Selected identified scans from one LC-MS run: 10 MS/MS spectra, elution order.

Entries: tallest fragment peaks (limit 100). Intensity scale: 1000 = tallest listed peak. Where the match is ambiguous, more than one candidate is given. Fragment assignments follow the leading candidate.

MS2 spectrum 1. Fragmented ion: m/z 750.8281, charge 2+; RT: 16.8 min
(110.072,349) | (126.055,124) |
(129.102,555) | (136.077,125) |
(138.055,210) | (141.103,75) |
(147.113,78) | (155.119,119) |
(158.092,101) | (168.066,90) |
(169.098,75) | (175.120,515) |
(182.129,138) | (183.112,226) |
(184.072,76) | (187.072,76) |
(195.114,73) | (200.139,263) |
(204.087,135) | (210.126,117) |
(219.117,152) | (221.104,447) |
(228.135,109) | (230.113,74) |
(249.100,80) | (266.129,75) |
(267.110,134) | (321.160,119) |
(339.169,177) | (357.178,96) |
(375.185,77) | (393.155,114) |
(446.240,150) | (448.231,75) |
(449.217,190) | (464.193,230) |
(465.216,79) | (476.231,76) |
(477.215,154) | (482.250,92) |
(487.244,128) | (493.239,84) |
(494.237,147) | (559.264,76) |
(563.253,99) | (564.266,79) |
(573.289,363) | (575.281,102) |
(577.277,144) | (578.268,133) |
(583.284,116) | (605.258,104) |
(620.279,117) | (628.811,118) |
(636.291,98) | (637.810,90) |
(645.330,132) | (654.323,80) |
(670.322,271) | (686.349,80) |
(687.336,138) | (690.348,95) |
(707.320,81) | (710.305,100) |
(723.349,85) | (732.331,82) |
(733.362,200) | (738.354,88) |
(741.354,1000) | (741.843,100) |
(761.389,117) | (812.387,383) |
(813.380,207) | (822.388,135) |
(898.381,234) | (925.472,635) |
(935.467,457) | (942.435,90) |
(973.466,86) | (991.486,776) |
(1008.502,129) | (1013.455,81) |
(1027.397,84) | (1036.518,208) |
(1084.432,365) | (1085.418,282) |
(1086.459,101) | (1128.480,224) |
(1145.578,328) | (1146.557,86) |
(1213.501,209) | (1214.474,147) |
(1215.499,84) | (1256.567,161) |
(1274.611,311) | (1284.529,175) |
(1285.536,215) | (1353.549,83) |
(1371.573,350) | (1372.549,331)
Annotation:
ion	m/z
y1 +R	175.120
y4 +AAE	446.240
y5 +E	575.281
y6 +Y	738.354
y7 +C(+57.02)	898.381
y8 +E	1027.397
y9 +G	1084.432
y10 +E	1213.501
y11 +A	1284.529
y12 +S	1371.573
y1-NH3	158.092
y12-H2O	1353.549
imm Y	136.077
y11 isotope	1285.536
Putative peptide: KSAEGEC(+57.02)YEAAER selected as M+1
How sure: 90%
PTMs: carbamidomethylation on C7

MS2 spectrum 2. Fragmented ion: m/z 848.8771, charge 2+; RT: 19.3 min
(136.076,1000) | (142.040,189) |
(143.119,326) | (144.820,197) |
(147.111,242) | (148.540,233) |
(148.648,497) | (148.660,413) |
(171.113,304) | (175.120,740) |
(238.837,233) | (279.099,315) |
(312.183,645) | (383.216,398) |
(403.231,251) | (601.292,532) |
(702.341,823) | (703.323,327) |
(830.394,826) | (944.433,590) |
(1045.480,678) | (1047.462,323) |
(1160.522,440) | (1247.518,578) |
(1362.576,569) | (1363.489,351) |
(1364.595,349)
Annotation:
ion	m/z
y1 +R	175.120
y2 +H	312.183
y3 +A	383.216
y5 +SM	601.292
y6 +T	702.341
y7 +Q	830.394
y8 +N	944.433
y9 +T	1045.480
y10 +D	1160.522
y12 +DS	1362.576
b2 +VA	171.113
a2	143.119
internal YD	279.099
imm Y	136.076
Putative peptide: VAYDSDTNQTSMAHR selected as M+1
How sure: 99%
PTMs: none

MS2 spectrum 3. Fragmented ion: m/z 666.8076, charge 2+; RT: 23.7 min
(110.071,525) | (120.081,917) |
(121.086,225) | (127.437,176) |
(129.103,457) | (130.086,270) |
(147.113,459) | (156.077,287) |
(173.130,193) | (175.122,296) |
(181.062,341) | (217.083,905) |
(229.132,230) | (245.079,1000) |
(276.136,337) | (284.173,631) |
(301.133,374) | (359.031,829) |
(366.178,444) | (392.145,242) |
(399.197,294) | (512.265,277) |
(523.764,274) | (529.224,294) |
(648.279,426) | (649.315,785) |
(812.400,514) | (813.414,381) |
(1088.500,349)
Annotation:
ion	m/z
y1 +K	147.113
y2 +H	284.173
y3 +D	399.197
y6 +YHI	812.400
b2 +DE	245.079
b3 +F	392.145
y1-H2O	129.103
y1-NH3	130.086
a2	217.083
internal FQ	276.136
internal HID	366.178
imm H	110.071
imm F	120.081
imm F isotope	121.086
Putative peptide: DEFQYHIDHK selected as M+1
How sure: 99%
PTMs: none

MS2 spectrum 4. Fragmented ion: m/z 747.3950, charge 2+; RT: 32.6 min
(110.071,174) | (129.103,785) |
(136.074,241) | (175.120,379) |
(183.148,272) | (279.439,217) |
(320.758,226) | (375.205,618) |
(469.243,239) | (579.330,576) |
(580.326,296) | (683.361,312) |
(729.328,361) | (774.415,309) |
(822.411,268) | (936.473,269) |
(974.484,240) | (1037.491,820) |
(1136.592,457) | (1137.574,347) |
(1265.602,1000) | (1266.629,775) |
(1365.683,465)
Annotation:
ion	m/z
y1 +R	175.120
y5	579.330
y8 +AGD	822.411
y10 +TN	1037.491
y11 +V	1136.592
y12 +E	1265.602
Putative peptide: KVEVTNAGDGSFLR selected as M+1
How sure: 90%
PTMs: none

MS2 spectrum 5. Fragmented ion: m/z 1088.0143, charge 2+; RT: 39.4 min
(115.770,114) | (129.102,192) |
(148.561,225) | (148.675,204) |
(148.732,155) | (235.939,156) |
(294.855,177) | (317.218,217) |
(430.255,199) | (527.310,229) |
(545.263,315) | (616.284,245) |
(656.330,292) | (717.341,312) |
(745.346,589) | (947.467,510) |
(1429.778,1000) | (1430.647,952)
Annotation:
ion	m/z
y3 +GLK	317.218
y9	947.467
b5	545.263
b6 +A	616.284
b7 +E	745.346
y1-H2O	129.102
y5-H2O	527.310
a7	717.341
Putative peptide: KESAEAEPAWQGC(+57.02)GQEVGLK selected as M+1
How sure: 85%
PTMs: carbamidomethylation on C13

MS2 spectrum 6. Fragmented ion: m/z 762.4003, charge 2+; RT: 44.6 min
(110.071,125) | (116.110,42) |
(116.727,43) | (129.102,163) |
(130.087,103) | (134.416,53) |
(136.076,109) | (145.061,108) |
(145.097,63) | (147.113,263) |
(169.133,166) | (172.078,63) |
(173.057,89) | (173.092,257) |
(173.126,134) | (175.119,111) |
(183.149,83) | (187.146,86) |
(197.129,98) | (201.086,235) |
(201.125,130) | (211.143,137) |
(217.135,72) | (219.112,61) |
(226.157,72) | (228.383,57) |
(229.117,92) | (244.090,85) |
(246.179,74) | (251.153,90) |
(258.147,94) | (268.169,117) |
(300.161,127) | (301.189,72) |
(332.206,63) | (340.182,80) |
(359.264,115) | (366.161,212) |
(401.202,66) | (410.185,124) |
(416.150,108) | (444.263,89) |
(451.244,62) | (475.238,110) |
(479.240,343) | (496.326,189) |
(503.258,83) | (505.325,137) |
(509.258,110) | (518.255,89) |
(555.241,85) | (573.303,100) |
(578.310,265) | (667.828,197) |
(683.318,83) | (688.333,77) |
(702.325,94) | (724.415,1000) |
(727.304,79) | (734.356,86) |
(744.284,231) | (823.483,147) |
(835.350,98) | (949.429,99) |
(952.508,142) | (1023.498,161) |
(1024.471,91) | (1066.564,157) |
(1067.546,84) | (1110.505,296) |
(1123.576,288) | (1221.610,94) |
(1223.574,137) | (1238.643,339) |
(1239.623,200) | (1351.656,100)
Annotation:
ion	m/z
y1 +K	147.113
y2 +V	246.179
y3 +L	359.264
y4 +H	496.326
y6 +PM	724.415
y7 +V	823.483
y9 +NE	1066.564
y10 +G	1123.576
b2 +AT	173.092
b4 +LD	401.202
y1-H2O	129.102
y1-NH3	130.087
y11-NH3	1221.610
b3-H2O	268.169
b6-NH3	555.241
a2	145.097
internal PMH	366.161
internal PMHL	479.240
internal PMHLV	578.310
imm H	110.071
Putative peptide: ATLDGNEVPMHLVK
How sure: 99%
PTMs: none

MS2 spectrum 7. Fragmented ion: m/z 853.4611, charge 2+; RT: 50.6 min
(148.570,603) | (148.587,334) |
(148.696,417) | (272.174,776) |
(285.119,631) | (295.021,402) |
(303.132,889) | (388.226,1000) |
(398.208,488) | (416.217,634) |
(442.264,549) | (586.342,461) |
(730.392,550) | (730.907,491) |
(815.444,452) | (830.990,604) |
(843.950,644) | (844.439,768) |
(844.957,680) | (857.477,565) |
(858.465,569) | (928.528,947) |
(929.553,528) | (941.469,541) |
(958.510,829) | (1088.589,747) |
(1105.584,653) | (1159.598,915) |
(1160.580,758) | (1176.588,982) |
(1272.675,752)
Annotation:
ion	m/z
y2 +PR	272.174
y5 +TGR	586.342
y9	958.510
y10 +F	1105.584
b4	303.132
b5 +I	416.217
y11-NH3	1159.598
y12-NH3	1272.675
y16-H2O 2+	815.444
b4-H2O	285.119
b5-H2O	398.208
parent-H2O 2+	843.950
parent-NH3 2+	844.439
Putative peptide: GTSGILAFTAAETGRPR selected as M+1
How sure: 90%
PTMs: none

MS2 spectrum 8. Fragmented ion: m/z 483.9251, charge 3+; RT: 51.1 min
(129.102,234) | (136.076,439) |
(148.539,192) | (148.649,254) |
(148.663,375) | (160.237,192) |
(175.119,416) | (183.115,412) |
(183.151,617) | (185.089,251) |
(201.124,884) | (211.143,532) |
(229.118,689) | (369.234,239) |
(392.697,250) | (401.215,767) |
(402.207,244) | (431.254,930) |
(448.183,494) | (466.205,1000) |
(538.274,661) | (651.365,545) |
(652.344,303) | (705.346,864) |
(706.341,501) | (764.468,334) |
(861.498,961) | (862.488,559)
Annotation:
ion	m/z
y1 +R	175.119
y3 +PE	401.215
y4 +H	538.274
y5 +L	651.365
y7 +PL	861.498
y7 2+	431.254
b2 +EV	229.118
a2	201.124
internal PL-CO	183.151
internal PL	211.143
Putative peptide: EVVEMPLLHPER selected as M+1
How sure: 99%
PTMs: none

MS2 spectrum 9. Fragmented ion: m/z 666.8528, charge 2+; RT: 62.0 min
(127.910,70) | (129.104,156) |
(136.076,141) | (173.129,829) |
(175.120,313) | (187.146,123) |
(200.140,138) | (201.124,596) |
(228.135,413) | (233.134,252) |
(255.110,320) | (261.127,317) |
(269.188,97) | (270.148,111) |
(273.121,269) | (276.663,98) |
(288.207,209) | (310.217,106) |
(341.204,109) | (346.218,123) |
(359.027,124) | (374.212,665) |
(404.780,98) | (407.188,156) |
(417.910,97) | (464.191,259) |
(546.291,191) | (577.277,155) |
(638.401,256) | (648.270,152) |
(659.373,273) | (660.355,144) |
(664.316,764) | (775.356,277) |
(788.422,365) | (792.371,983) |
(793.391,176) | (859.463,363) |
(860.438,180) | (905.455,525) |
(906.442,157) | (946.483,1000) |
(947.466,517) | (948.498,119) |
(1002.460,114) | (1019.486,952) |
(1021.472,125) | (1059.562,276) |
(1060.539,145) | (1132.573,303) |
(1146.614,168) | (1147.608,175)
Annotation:
ion	m/z
y1 +R	175.120
y2 +L	288.207
y4 +EE	546.291
y5 +I	659.373
y6 +E	788.422
y7 +A	859.463
y8 +S	946.483
y9 +L	1059.562
y10 +S	1146.614
b3 +ANS	273.121
b3-H2O	255.110
y10 isotope	1147.608
Putative peptide: ANSLSAEIEELR selected as M+1
How sure: 90%
PTMs: none

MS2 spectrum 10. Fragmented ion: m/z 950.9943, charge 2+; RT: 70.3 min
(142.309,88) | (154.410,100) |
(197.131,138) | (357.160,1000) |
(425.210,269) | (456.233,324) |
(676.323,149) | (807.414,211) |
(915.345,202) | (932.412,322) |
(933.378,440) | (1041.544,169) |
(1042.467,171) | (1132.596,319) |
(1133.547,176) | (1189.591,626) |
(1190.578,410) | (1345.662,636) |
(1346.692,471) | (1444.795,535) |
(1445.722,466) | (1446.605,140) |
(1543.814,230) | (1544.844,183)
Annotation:
ion	m/z
y3 +YSR	425.210
y7	807.414
y11	1189.591
y13 +GV	1345.662
y15 +VV	1543.814
b3 +C(+57.02)PV	357.160
b4 +V	456.233
b12-H2O	1132.596
internal PV	197.131
Putative peptide: C(+57.02)PVVVGVGPVEGLPDYSR selected as M+1
How sure: 85%
PTMs: carbamidomethylation on C1

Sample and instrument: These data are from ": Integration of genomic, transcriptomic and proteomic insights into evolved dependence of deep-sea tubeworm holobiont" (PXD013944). The sample: organism: Paraescarpia echinospica with endosymbiont; material: trophosome; setting: deep-sea cold seep. The peptides come from proteins digested with trypsin. MS used: LTQ Orbitrap.